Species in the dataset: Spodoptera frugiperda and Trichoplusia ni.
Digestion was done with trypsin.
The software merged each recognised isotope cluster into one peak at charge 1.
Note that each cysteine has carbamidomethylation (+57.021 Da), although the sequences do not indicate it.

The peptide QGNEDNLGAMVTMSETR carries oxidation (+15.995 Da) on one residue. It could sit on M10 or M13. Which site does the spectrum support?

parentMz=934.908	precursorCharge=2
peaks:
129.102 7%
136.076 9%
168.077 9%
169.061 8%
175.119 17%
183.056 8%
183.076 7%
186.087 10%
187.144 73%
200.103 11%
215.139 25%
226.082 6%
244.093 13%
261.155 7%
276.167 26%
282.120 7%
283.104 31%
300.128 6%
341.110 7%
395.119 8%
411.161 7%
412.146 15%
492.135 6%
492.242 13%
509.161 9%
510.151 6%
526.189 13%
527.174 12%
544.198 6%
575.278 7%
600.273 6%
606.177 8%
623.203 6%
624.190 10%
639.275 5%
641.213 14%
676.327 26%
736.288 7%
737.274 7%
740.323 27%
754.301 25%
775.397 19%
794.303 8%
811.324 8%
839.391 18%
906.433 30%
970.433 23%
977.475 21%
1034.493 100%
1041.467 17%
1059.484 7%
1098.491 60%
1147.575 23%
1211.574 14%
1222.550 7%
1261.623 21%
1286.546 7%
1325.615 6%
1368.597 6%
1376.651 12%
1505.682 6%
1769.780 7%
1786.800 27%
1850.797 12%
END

With the modification at M13, the peptide reads QGNEDNLGAMVTM[Oxidation]SETR. ion(s): y5 at 639.275, y6 at 740.323 and y7 at 839.391 | fits: M13 | does not fit: M10.

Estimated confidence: 99%
Fragment matches: y1 175.119, y2 276.167, y4 492.242, y5 639.275, y6 740.323, y7 839.391, y8 970.433, y9 1041.467, y10 1098.491, y11 1211.574, y12 1325.615, b2 186.087, b3 300.128, b5 544.198, y5-CH4SO 575.278, y6-CH4SO 676.327, y7-CH4SO 775.397, y8-CH4SO 906.433, y9-CH4SO 977.475, y10-CH4SO 1034.493, y11-CH4SO 1147.575, y12-CH4SO 1261.623, y13-CH4SO 1376.651, y14-CH4SO 1505.682, b2-H2O 168.077, b2-NH3 169.061, b3-H2O 282.120, b3-NH3 283.104, b4-H2O 411.161, b4-NH3 412.146, b5-H2O 526.189, b5-NH3 527.174, b6-NH3 641.213, b7-NH3 754.301, b8-NH3 811.324, int(NE-H2O) 226.082, int(NE) 244.093